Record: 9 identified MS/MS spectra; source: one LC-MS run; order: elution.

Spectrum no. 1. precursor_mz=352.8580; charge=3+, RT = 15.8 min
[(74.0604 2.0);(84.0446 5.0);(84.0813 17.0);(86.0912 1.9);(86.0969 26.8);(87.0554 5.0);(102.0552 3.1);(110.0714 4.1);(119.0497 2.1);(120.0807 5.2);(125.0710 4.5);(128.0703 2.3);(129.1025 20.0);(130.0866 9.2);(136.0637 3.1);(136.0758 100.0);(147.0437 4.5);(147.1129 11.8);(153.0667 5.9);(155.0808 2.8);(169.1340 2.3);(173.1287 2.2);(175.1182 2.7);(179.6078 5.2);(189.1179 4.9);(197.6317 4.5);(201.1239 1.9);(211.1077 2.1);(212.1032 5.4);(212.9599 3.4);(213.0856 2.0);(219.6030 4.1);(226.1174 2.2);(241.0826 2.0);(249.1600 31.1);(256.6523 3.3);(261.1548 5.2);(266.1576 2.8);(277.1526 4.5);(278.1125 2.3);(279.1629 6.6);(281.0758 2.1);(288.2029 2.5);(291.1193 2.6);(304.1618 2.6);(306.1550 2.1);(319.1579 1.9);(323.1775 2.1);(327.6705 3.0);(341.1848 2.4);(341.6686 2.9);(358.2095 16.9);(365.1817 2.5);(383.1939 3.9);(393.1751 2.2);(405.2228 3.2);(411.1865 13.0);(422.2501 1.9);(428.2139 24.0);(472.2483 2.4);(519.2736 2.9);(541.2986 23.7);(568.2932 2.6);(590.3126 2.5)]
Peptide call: KHGVYNPNK, secure
Fragment annotation:
- 74.0604: y1++
- 84.0813: imm. K-NH3
- 87.0554: imm. N
- 110.0714: imm. H
- 125.0710: b2-NH3++
- 129.1025: y1-H2O
- 130.0866: y1-NH3
- 136.0758: imm. Y
- 147.1129: y1
- 179.6078: y3++
- 261.1548: y2
- 266.1576: b2
- 306.1550: b3-NH3
- 323.1775: b3
- 341.1848: y3-NH3
- 341.6686: b6-NH3++
- 358.2095: y3
- 405.2228: b4-NH3
- 422.2501: b4
- 472.2483: y4
- 568.2932: b5-NH3

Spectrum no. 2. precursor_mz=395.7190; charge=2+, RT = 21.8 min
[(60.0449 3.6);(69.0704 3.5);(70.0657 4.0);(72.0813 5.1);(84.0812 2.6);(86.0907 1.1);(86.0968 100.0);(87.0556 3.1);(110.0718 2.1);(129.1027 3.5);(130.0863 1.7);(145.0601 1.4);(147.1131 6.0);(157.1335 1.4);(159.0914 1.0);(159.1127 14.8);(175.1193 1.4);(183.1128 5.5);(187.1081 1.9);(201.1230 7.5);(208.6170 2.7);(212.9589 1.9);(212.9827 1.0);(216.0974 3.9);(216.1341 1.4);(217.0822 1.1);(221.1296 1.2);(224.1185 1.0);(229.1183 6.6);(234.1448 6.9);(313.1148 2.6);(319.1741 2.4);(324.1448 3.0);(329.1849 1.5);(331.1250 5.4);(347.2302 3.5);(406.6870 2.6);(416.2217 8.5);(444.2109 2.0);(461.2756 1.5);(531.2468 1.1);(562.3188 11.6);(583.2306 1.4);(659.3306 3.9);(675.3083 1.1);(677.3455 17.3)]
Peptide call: IDTNLSK, secure
Fragment annotation:
- 60.0449: imm. S
- 84.0812: imm. K-NH3
- 86.0968: imm. L/I
- 87.0556: imm. N
- 129.1027: y1-H2O
- 130.0863: y1-NH3
- 147.1131: y1
- 201.1230: a2
- 216.0974: int. TN
- 216.1341: y2-H2O
- 217.0822: int. DT
- 229.1183: b2
- 234.1448: y2
- 313.1148: int. DTN-H2O
- 329.1849: int. TNL
- 331.1250: int. DTN
- 347.2302: y3
- 444.2109: b4
- 461.2756: y4
- 562.3188: y5
- 659.3306: y6-H2O
- 677.3455: y6

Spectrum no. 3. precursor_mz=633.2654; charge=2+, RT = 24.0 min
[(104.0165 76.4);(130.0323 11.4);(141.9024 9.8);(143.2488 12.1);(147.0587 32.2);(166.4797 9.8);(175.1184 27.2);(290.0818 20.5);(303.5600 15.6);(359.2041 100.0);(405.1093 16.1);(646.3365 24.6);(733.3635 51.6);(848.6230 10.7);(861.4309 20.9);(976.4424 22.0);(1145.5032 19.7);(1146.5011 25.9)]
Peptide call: C(+71.04)DDQSC(+71.04)IPSR, secure
Fragment annotation:
- 147.0587: a1
- 175.1184: y1
- 290.0818: b2
- 359.2041: y3
- 405.1093: b3
- 646.3365: y5
- 733.3635: y6
- 861.4309: y7
- 976.4424: y8

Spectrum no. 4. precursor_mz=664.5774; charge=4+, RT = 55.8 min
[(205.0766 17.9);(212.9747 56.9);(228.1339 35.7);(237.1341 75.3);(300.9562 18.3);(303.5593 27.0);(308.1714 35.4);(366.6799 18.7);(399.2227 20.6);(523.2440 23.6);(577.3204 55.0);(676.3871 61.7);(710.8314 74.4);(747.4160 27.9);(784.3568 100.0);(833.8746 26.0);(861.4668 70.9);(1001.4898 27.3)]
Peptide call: VHAIQC(+71.04)DVRDPDM(+15.99)VQNAVSETIK, probable
Fragment annotation:
- 228.1339: int. VQ
- 237.1341: b2
- 308.1714: b3
- 523.2440: b13+++
- 577.3204: y5
- 676.3871: y6
- 710.8314: b12++
- 747.4160: y7
- 784.3568: b13++
- 833.8746: b14++
- 861.4668: y8

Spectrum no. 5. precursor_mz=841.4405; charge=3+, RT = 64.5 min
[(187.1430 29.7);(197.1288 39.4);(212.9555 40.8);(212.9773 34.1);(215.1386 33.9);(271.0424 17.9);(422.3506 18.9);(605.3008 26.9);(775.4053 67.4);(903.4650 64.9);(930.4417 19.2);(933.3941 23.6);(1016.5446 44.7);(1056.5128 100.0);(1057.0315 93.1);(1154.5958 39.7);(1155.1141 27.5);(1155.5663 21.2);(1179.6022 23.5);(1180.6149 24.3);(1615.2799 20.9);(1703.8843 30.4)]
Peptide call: LTPVPSSHPDLQAYLQGNTQISR, probable
Fragment annotation:
- 187.1430: a2
- 197.1288: b2-H2O
- 215.1386: b2
- 605.3008: int. PVPSSH
- 775.4053: y7
- 903.4650: y8
- 1016.5446: y9
- 1056.5128: y19++
- 1154.5958: y21++
- 1179.6022: y10
- 1180.6149: y10 M+1
- 1703.8843: y15

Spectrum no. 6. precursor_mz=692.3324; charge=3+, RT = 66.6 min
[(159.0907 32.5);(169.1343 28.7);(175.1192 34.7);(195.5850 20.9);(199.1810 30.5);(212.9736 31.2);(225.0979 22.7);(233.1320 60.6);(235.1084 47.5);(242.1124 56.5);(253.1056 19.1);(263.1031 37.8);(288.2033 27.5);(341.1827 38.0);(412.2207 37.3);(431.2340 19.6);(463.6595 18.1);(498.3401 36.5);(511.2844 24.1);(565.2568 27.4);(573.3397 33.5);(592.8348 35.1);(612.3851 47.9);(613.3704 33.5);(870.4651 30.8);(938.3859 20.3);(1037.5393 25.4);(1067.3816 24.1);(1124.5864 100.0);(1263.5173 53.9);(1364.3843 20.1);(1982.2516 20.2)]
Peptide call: (+42.01)-AQVAVSTLPVEDEESSESR, probable
Fragment annotation:
- 175.1192: y1
- 242.1124: b2
- 341.1827: b3
- 412.2207: b4
- 511.2844: b5
- 565.2568: y5
- 938.3859: y8
- 1263.5173: y11

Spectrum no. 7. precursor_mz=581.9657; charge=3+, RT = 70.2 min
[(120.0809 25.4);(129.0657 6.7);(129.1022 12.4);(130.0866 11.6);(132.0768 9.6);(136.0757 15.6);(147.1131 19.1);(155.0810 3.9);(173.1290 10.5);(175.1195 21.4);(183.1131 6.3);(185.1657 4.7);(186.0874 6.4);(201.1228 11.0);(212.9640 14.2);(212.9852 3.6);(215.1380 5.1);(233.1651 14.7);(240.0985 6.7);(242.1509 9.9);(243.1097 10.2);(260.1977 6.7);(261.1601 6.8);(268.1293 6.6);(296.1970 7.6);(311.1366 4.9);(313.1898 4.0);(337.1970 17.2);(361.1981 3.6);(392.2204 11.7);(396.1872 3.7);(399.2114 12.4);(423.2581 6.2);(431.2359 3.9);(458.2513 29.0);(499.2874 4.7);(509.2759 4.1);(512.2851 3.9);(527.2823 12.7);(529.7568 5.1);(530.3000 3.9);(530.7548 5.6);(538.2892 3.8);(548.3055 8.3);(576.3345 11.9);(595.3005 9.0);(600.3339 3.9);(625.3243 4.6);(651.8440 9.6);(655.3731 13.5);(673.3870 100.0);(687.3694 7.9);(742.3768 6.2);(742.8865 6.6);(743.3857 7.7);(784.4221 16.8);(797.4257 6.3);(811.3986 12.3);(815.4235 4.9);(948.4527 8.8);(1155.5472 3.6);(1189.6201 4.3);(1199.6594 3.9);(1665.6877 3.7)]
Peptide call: GGQQALLQHWSDYIK, secure
Fragment annotation:
- 129.1022: y1-H2O
- 130.0866: y1-NH3
- 136.0757: imm. Y
- 147.1131: y1
- 243.1097: b3
- 260.1977: y2
- 313.1898: int. QAL
- 423.2581: y3
- 458.2513: b9-H2O++
- 529.7568: y8-H2O++
- 538.2892: y4
- 595.3005: y9++
- 625.3243: y5
- 651.8440: y10++
- 687.3694: y11++
- 742.3768: y12-H2O++
- 742.8865: y12-NH3++
- 743.3857: y12-NH3++ M+1
- 811.3986: y6
- 815.4235: y13++
- 948.4527: y7
- 1189.6201: y9

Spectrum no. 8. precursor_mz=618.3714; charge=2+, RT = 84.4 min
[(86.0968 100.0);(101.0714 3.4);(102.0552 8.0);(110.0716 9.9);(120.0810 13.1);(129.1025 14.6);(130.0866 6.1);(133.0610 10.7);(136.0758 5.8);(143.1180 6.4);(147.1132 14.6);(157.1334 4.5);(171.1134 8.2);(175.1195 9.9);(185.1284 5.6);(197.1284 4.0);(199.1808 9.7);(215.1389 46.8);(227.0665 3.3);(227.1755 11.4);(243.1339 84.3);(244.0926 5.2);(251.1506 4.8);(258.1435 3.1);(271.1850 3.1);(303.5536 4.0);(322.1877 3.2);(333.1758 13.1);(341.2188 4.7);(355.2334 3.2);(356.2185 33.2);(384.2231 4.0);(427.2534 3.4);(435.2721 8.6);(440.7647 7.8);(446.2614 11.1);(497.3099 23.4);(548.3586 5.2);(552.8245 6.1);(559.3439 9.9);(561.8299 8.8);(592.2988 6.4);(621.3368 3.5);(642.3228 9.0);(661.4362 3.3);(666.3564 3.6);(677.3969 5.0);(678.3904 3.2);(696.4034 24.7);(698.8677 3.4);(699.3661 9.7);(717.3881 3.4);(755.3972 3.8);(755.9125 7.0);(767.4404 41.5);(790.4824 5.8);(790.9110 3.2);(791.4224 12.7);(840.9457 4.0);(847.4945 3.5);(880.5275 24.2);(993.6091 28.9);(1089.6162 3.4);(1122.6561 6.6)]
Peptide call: LELLAHLLGEK, secure
Fragment annotation:
- 86.0968: imm. L/I
- 102.0552: imm. E
- 110.0716: imm. H
- 129.1025: y1-H2O
- 130.0866: y1-NH3
- 143.1180: int. LG-CO
- 147.1132: y1
- 157.1334: int. LA-CO
- 171.1134: int. LG
- 185.1284: int. LA
- 199.1808: int. LL-CO
- 215.1389: a2
- 227.1755: int. LL
- 243.1339: b2
- 251.1506: int. HL
- 258.1435: y2-H2O
- 322.1877: int. LAH
- 333.1758: y3
- 356.2185: b3
- 384.2231: y7++
- 427.2534: int. ELLA
- 435.2721: int. LLAH
- 440.7647: y8++
- 446.2614: y4
- 497.3099: y9++
- 552.8245: y10-H2O++
- 559.3439: y5
- 561.8299: y10++
- 677.3969: b6
- 678.3904: y6-H2O
- 696.4034: y6
- 767.4404: y7
- 790.4824: b7
- 880.5275: y8
- 993.6091: y9
- 1122.6561: y10

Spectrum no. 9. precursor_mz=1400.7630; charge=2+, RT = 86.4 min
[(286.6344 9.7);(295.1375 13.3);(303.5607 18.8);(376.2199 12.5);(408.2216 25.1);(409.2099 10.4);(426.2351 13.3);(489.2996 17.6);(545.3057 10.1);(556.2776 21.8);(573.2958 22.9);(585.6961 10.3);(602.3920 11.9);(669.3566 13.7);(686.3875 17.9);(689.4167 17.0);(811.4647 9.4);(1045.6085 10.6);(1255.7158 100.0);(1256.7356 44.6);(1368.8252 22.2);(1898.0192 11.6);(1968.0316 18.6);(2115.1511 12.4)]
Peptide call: NPTLFIFAENDAVIPLEQVSLLTQK, probable
Fragment annotation:
- 295.1375: b3-H2O
- 376.2199: y3
- 408.2216: b4-H2O
- 409.2099: b4-NH3
- 426.2351: b4
- 489.2996: y4
- 545.3057: a5
- 556.2776: b5-NH3
- 573.2958: b5
- 602.3920: y5
- 669.3566: b6-NH3
- 686.3875: b6
- 689.4167: y6
- 1045.6085: y9
- 1255.7158: y11
- 1368.8252: y12
- 1968.0316: y18
- 2115.1511: y19

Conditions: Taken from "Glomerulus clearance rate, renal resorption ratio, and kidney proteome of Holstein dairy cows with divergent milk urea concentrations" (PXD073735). The sample derives from Bos taurus. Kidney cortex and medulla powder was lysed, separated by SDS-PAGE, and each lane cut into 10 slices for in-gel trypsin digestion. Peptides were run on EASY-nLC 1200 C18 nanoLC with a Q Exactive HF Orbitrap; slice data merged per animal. Experimental condition: strain: German Holstein; material: kidney cortex and medulla; medium: total mixed ration, 15% crude protein. The enzyme used for digestion was trypsin. Instrument used: Q Exactive HF.